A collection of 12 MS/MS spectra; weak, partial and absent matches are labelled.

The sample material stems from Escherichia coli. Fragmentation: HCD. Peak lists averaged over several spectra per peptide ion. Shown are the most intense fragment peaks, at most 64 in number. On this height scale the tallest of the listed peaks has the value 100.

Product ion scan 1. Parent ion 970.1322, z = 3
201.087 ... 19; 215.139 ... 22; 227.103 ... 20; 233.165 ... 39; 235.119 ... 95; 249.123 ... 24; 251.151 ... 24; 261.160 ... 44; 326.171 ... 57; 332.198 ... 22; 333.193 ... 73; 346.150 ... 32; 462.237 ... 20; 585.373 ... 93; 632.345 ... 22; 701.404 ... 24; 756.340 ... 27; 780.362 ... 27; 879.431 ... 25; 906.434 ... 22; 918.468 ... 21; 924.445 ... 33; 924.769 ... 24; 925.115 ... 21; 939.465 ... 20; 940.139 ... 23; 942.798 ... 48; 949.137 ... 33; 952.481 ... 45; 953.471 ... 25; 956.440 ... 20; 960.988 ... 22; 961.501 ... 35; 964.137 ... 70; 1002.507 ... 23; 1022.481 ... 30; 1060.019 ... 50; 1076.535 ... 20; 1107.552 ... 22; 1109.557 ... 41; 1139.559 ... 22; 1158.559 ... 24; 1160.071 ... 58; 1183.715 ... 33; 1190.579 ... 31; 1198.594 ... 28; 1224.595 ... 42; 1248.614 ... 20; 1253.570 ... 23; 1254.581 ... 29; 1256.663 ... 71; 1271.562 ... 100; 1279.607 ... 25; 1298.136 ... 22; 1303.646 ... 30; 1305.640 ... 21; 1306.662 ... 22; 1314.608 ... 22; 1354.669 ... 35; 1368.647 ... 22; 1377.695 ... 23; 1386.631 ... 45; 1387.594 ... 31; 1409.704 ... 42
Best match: HPELTDM(+15.99)VIFRENSEDIYAGIEWK (prob. 0.60)
Interpreted peaks:
235.119  b2
333.193  y2
346.150  b3-H2O
462.237  y3
632.345  y5
924.445  y23(3+)
924.769  y23(3+) M+1
925.115  y23(3+) M+2
956.440  b16-H2O(2+)
961.501  y8-H2O
964.137  precursor-H2O(3+)
1076.535  y9-H2O
1158.559  b20-H2O(2+)
1279.607  b22-H2O(2+)
1377.695  y23-NH3(2+)

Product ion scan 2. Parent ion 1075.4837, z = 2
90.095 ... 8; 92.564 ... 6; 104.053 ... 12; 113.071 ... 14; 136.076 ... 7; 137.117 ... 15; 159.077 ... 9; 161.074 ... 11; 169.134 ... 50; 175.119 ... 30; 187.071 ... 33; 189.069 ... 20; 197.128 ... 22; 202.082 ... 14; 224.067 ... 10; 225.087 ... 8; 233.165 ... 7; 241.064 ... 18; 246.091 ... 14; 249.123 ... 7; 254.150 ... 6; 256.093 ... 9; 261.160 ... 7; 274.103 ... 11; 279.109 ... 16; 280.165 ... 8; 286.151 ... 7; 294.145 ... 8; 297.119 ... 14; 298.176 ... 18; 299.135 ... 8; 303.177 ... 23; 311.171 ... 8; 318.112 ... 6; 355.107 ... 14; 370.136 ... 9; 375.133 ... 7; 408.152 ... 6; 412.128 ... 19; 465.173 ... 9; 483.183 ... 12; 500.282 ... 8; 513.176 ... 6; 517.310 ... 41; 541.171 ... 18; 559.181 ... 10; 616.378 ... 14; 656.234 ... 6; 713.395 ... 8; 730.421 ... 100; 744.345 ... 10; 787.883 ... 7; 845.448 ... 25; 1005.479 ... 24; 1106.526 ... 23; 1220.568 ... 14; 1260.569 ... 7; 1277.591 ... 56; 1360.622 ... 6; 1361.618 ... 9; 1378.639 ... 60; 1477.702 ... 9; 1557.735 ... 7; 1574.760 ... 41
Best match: GMGESNPVTGNTCDN(+0.98)VKQRAA (prob. 0.99)
Calculated monoisotopic mass: 2148.9528 Da
Interpreted peaks:
104.053  imm. M
161.074  a2
189.069  b2
246.091  b3
256.093  internal-GES-H2O
274.103  internal-GES
280.165  internal-PVT-H2O
298.176  internal-PVT
299.135  internal-SNP
311.171  internal-NPV
318.112  internal-MGE
375.133  b4
559.181  b6-NH3
656.234  b7-NH3
787.883  y15(2+)
1005.479  y9
1106.526  y10
1220.568  y11
1260.569  y12-NH3
1277.591  y12
1360.622  y13-H2O
1361.618  y13-NH3
1378.639  y13
1477.702  y14
1557.735  y15-NH3
1574.760  y15

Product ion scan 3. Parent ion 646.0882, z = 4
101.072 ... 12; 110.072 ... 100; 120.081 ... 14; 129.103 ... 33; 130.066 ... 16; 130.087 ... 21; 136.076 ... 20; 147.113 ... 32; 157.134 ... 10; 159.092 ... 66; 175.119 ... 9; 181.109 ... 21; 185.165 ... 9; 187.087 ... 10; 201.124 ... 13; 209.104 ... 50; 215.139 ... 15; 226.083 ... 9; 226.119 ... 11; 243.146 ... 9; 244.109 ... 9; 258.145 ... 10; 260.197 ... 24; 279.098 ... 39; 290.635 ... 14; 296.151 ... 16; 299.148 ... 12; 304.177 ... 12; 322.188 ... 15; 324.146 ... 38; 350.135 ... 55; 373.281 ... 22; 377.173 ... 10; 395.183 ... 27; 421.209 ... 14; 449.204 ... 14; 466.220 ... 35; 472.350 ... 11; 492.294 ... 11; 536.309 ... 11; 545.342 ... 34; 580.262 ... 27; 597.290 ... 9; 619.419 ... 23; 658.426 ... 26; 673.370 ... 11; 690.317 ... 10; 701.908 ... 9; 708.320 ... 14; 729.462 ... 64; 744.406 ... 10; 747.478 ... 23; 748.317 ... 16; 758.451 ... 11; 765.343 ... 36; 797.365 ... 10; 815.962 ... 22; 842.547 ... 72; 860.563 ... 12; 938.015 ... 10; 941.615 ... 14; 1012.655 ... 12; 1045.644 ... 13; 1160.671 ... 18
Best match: HWAANQGWDLNKDGQIQFVLLK (prob. 0.99)
Calculated monoisotopic mass: 2580.3237 Da
Interpreted peaks:
101.072  imm. Q
110.072  imm. H
120.081  imm. F
129.103  y1-H2O
130.087  y1-NH3
147.113  y1
159.092  imm. W
243.146  internal-NK
244.109  internal-GW
260.197  y2
290.635  b5(2+)
296.151  a2
324.146  b2
373.281  y3
377.173  b3-H2O
395.183  b3
466.220  b4
472.350  y4
580.262  b5
619.419  y5
690.317  b6-H2O
701.908  y12(2+)
708.320  b6
747.478  y6
748.317  b7-NH3
758.451  y13(2+)
765.343  b7
797.365  b14(2+)
815.962  y14(2+)
860.563  y7
1045.644  y9
1160.671  y10

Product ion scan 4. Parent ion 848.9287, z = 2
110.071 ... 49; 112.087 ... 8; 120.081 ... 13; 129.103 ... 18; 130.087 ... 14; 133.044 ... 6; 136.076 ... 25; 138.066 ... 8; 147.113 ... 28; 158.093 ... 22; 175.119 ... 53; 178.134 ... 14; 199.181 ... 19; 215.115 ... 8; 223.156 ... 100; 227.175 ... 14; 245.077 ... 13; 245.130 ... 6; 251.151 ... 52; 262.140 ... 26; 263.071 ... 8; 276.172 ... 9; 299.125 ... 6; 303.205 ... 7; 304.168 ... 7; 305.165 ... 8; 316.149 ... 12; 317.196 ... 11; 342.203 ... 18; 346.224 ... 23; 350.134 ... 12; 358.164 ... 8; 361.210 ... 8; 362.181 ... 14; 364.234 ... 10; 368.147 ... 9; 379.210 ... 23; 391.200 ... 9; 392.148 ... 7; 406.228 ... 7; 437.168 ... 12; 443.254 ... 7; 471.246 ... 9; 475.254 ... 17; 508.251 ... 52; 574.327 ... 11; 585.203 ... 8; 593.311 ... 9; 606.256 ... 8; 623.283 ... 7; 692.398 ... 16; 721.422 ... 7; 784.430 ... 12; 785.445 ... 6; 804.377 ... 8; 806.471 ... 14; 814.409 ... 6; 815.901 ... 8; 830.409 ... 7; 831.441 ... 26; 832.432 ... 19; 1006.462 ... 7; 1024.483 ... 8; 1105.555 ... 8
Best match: HIINN(+0.98)TQDSVVNVDK (prob. 0.65) or HIIN(+0.98)NTQDSVVNVDK (prob. 0.35)
The fragments leave the site open.
Interpreted peaks, assuming the first:
110.071  imm. H
129.103  y1-H2O
130.087  y1-NH3
147.113  y1
223.156  a2
251.151  b2
262.140  y2
346.224  b3-H2O
361.210  y3
364.234  b3
475.254  y4
574.327  y5
593.311  b5
1006.462  b9-H2O
1024.483  b9

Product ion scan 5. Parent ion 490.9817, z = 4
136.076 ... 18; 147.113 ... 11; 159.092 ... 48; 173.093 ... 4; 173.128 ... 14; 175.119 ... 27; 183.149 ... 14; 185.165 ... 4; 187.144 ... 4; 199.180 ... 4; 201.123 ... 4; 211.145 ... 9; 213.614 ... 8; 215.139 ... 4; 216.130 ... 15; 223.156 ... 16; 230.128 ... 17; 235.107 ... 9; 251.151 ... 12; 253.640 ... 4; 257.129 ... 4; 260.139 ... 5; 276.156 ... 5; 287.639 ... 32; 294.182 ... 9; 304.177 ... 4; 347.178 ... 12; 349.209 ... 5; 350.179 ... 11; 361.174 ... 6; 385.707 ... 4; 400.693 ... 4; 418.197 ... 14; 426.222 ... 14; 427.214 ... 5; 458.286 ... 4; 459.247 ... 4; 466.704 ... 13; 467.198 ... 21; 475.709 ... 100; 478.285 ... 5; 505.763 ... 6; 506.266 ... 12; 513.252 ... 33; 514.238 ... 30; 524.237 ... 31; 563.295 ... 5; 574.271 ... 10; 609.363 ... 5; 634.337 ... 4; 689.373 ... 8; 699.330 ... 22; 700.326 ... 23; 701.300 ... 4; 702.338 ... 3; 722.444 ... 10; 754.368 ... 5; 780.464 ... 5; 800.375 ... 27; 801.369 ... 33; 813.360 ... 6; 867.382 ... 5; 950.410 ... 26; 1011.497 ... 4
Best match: HIAHDFNDPLTWSHN(+0.98)R (prob. 0.90) or HIAHDFN(+0.98)DPLTWSHNR (prob. 0.10)
The fragments leave the site open.
Calculated monoisotopic mass: 1959.8976 Da
Interpreted peaks, assuming the first:
159.092  imm. W
175.119  y1
183.149  internal-PL-CO
187.144  internal-LT-CO
211.145  internal-PL
215.139  internal-LT
223.156  a2
230.128  b4(2+)
251.151  b2
287.639  b5(2+)
304.177  b3-H2O
361.174  b6(2+)
418.197  b7(2+)
427.214  internal-DPLT
459.247  b4
466.704  b8-H2O(2+)
467.198  b8-NH3(2+)
475.709  b8(2+)
514.238  y4
524.237  b9(2+)
574.271  b5
700.326  y5
801.369  y6
950.410  b8
1011.497  y8

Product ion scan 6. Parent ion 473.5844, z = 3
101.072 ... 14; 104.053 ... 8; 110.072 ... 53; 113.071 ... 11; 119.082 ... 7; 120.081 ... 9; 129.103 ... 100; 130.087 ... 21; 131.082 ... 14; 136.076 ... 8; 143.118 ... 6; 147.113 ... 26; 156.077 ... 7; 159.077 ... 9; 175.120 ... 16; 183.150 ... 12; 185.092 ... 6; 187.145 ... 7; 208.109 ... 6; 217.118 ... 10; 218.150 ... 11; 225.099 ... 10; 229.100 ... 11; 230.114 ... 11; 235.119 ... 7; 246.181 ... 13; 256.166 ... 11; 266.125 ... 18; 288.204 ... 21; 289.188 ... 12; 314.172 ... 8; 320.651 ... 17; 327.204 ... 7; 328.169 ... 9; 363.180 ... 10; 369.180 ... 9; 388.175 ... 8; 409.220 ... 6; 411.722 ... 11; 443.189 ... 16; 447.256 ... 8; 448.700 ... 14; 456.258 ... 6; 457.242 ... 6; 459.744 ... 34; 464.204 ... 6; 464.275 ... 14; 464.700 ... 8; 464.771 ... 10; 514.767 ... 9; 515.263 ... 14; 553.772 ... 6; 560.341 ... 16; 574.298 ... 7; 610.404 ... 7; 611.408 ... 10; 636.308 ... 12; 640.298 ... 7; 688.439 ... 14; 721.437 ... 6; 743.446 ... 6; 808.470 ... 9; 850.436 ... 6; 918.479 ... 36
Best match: GTLTQPGKNSPYR (prob. 0.90)
Calculated monoisotopic mass: 1417.7314 Da
Interpreted peaks:
101.072  imm. Q
131.082  a2
136.076  imm. Y
159.077  b2
175.120  y1
459.744  y8(2+)
514.767  y9-H2O(2+)
515.263  y9-NH3(2+)
574.298  y10(2+)
636.308  y5
918.479  y8

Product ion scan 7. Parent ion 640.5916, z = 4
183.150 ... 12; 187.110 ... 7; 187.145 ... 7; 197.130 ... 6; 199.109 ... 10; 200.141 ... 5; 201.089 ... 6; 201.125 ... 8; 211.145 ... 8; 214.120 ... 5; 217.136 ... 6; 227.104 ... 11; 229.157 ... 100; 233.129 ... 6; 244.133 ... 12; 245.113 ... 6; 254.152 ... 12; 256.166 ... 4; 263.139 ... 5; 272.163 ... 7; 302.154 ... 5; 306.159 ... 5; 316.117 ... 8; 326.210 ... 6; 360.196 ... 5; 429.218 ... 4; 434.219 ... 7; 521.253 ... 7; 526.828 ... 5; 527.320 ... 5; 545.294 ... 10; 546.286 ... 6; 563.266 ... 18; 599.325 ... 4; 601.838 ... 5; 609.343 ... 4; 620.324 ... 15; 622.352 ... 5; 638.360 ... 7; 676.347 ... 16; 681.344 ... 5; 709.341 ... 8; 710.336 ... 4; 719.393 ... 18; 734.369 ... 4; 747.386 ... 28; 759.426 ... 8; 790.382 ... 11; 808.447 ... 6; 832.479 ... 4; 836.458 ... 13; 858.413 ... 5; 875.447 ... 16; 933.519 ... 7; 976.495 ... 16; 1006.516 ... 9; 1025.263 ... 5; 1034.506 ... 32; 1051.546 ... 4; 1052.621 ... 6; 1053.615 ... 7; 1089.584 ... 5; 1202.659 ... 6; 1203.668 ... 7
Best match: GTLADILKAAGATTAN(+0.98)ITQAIEQMR (prob. 0.90)
Calculated monoisotopic mass: 2558.3374 Da
Interpreted peaks:
254.152  b3-H2O
272.163  b3
306.159  y2
429.218  y7-H2O(2+)
434.219  y3
545.294  y9(2+)
563.266  y4
676.347  y5
747.386  y6
858.413  y7-NH3
875.447  y7
933.519  b20-H2O(2+)
976.495  y8
1089.584  y9

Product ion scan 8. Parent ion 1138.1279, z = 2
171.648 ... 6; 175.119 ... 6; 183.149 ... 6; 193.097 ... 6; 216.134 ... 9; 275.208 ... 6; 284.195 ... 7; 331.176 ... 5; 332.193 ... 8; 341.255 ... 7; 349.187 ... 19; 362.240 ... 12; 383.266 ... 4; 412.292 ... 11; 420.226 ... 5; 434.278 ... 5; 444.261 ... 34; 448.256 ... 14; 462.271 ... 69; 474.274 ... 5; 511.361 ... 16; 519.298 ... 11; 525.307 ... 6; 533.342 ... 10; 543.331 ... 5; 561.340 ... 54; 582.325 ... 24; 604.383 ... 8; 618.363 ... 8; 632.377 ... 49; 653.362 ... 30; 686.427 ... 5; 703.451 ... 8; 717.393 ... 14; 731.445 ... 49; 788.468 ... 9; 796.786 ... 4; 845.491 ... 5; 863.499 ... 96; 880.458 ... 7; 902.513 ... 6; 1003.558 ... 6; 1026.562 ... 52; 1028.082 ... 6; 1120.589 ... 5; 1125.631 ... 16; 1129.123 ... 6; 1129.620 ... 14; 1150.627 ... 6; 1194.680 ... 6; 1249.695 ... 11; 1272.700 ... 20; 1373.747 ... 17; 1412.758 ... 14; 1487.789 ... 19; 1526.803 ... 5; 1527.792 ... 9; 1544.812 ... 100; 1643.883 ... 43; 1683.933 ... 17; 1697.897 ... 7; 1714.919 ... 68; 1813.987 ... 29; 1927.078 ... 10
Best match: GYKLVAVGNTFVYPIAGYSKK (prob. 0.99)
Calculated monoisotopic mass: 2274.2412 Da
Interpreted peaks:
193.097  a2
216.134  internal-SK
275.208  y2
284.195  internal-LVA
331.176  b3-H2O
341.255  internal-KLV
349.187  b3
362.240  y3
383.266  internal-LVAV
412.292  internal-KLVA
434.278  a4
444.261  b4-H2O
462.271  b4
525.307  y4
533.342  a5
543.331  b5-H2O
561.340  b5
582.325  y5
604.383  a6
632.377  b6
653.362  y6
703.451  a7
731.445  b7
788.468  b8
845.491  y8-H2O
863.499  y8
902.513  b9
1003.558  b10
1026.562  y9
1028.082  y19(2+)
1125.631  y10
1129.123  precursor-H2O(2+)
1129.620  precursor-NH3(2+)
1150.627  b11
1249.695  b12
1272.700  y11
1373.747  y12
1412.758  b13
1487.789  y13
1526.803  y14-H2O
1527.792  y14-NH3
1544.812  y14
1643.883  y15
1697.897  y16-NH3
1714.919  y16
1813.987  y17
1927.078  y18

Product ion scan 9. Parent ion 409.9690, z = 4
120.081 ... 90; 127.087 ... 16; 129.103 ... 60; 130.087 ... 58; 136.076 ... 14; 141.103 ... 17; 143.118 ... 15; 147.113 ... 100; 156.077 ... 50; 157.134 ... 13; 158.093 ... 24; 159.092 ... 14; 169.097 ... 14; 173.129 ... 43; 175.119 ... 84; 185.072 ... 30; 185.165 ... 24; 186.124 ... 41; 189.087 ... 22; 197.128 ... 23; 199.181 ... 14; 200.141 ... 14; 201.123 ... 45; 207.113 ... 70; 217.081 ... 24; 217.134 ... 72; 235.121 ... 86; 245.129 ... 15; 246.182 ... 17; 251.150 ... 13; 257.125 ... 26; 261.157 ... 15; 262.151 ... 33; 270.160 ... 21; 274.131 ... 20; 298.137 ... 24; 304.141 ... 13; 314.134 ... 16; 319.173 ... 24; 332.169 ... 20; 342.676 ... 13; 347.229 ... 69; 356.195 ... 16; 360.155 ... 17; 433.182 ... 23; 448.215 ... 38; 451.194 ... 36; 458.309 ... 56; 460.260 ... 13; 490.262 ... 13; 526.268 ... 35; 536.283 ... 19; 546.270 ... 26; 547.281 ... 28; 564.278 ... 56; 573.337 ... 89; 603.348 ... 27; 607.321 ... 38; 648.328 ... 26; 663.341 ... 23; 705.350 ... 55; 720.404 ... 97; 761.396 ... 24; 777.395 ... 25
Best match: HPSEIVNVGDEITVK (prob. 0.99)
Calculated monoisotopic mass: 1635.8468 Da
Interpreted peaks:
129.103  y1-H2O
130.087  y1-NH3
147.113  y1
235.121  b2
246.182  y2
304.141  b3-H2O
314.134  internal-PSE
332.169  b6(2+)
347.229  y3
433.182  b4-H2O
451.194  b4
536.283  a5
546.270  b5-H2O
564.278  b5
663.341  b6
761.396  y7
777.395  b7

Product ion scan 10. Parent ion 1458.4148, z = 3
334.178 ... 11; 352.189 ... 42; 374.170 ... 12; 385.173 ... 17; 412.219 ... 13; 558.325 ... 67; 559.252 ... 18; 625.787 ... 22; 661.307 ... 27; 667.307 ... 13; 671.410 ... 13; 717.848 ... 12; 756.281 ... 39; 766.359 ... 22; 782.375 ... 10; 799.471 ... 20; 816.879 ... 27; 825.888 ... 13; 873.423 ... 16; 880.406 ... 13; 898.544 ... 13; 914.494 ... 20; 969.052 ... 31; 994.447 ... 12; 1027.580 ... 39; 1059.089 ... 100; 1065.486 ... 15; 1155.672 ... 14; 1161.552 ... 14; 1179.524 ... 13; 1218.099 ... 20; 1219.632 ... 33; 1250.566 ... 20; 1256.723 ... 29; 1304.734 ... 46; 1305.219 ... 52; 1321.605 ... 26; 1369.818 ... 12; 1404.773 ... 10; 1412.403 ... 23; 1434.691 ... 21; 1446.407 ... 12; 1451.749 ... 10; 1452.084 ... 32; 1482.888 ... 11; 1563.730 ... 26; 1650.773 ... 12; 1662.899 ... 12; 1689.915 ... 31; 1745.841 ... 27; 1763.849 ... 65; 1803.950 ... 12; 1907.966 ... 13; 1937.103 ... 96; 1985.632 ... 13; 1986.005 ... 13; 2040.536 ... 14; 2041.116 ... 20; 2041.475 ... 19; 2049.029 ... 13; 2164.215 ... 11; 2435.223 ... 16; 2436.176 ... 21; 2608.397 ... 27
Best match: HHQTYVNN(+0.98)AN(+0.98)AALESLPEFANLPVEELITKLDQLPADKK (prob. 0.30) or HHQTYVNNANAALESLPEFAN(+0.98)LPVEELITKLDQ(+0.98)LPADKK (prob. 0.25) or HHQTYVNNAN(+0.98)AALESLPEFAN(+0.98)LPVEELITKLDQLPADKK (prob. 0.25)
The fragments leave the site open.
Interpreted peaks, assuming the first:
374.170  internal-PEF
385.173  b3-H2O
412.219  internal-PADK
558.325  y5
559.252  internal-PEFAN
667.307  b5
671.410  y6
766.359  b6
799.471  y7
880.406  b7
914.494  y8
969.052  y17(2+)
1027.580  y9
1155.672  y10
1256.723  y11
1304.734  y23(2+)
1305.219  y23(2+) M+1
1369.818  y12
1404.773  y25(2+)
1482.888  y13
1689.915  y31(2+)
1937.103  y17
1986.005  y36(2+)
2041.475  b37-NH3(2+)
2164.215  y19
2608.397  y23

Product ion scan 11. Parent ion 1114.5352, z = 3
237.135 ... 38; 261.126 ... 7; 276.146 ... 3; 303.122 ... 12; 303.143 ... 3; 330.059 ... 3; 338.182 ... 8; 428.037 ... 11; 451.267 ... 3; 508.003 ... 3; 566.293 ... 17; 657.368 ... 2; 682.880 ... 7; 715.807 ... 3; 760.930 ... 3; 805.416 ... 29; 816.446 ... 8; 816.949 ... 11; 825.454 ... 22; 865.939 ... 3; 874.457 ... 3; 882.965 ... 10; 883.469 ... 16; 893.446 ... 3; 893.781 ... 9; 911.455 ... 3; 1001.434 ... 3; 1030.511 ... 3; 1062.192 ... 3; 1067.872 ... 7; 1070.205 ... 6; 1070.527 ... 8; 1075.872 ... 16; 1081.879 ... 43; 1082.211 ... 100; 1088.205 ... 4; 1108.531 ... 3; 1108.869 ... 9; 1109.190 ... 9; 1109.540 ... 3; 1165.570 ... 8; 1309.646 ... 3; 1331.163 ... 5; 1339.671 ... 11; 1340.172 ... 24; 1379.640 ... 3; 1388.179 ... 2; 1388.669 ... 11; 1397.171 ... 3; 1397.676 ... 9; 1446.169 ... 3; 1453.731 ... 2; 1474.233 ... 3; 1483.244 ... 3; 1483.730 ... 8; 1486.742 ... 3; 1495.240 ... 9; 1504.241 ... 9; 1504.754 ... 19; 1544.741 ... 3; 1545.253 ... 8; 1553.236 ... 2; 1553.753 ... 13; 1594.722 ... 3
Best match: HVTLN(+0.98)GS(+79.97)EESIITDDERPFVAHRPSAVQR (prob. 0.50) or HVTLN(+0.98)GSEES(+79.97)IITDDERPFVAHRPSAVQR (prob. 0.30) or HVTLN(+0.98)GSEESIIT(+79.97)DDERPFVAHRPSAVQR (prob. 0.10)
The fragments leave the site open.
Interpreted peaks, assuming the first:
237.135  b2
338.182  b3
451.267  b4
566.293  b5
657.368  y6
682.880  y12(2+)
760.930  y13(2+)
816.446  y14-H2O(2+)
816.949  y14-H2O(2+) M+1
825.454  y14(2+)
874.457  y15-NH3(2+)
882.965  y15(2+)
883.469  y15(2+) M+1
1081.879  precursor-H3PO4(3+)
1082.211  precursor-H3PO4(3+) M+1
1108.531  precursor-H2O(3+)
1108.869  precursor-NH3(3+)
1109.190  precursor-NH3(3+) M+1
1109.540  precursor-NH3(3+) M+2
1339.671  y24-H3PO4(2+)
1340.172  y24-H3PO4(2+) M+1
1379.640  y24-H2O(2+)
1397.171  y25-H3PO4(2+)
1397.676  y25-H3PO4(2+) M+1
1446.169  y25(2+)
1453.731  y26-H3PO4(2+)
1504.241  y27-H3PO4(2+)
1504.754  y27-H3PO4(2+) M+1
1553.236  y27(2+)
1594.722  b15-H3PO4

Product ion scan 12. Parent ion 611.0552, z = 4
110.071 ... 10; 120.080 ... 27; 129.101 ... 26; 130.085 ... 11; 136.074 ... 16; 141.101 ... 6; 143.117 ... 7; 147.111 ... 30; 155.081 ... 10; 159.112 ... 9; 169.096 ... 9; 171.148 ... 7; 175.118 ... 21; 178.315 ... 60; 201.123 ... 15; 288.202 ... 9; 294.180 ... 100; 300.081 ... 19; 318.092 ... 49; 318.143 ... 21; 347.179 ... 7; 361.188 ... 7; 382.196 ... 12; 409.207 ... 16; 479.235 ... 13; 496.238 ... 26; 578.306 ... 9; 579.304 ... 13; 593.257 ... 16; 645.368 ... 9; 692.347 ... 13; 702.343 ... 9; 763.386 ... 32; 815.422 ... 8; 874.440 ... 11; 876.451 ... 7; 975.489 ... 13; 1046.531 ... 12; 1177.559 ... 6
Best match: HNINVNAIAPGYMATNN(+0.98)TQQLR (prob. 0.55) or HNINVNAIAPGYMATN(+0.98)NTQQLR (prob. 0.45)
The fragments leave the site open.
Interpreted peaks, assuming the first:
110.071  imm. H
136.074  imm. Y
175.118  y1
288.202  y2
318.143  internal-PGY
347.179  b3-H2O
382.196  b7(2+)
479.235  b4
578.306  b5
645.368  y5
692.347  b6
763.386  b7
874.440  y7
876.451  b8
975.489  y8
1046.531  y9
1177.559  y10